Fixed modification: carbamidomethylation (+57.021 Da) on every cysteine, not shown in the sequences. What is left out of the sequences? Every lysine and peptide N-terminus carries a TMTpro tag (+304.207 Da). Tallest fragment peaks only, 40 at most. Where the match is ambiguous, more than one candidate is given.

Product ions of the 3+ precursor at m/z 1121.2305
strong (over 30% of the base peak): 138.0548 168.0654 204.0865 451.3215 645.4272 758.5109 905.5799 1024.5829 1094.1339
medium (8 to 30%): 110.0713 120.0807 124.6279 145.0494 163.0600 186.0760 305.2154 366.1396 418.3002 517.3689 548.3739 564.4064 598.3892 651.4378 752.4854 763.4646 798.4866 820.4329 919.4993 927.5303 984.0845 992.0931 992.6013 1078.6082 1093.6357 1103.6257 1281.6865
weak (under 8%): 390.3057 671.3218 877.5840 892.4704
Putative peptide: LVQLFPNDTSLK plus an N-glycan near 1378 Da; its composition is open (fairly confident)
Peak annotations: 451.3215 [y1], 564.4064 [y2], 651.4378 [y3], 752.4854 [y4], 1078.6082 [y7], 418.3002 [b1], 517.3689 [b2], 645.4272 [b3], 758.5109 [b4], 905.5799 [b5], 390.3057 [a1], 877.5840 [a5], 138.0548 [HexNAc fragment oxonium], 168.0654 [HexNAc-2H2O oxonium], 186.0760 [HexNAc-H2O oxonium], 204.0865 [HexNAc oxonium], 366.1396 [HexHexNAc oxonium], 992.0931 [Y0++], 1093.6357 [Y1++], 120.0807 [immonium F], 305.2154 [intact tag], 992.6013 [Y0++ isotope], 1094.1339 [Y1++ isotope]

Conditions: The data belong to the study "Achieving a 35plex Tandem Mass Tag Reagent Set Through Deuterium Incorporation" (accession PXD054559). The biological material was derived from Homo sapiens. Proteins were proteolysed with trypsin. Fragmentation | HCD.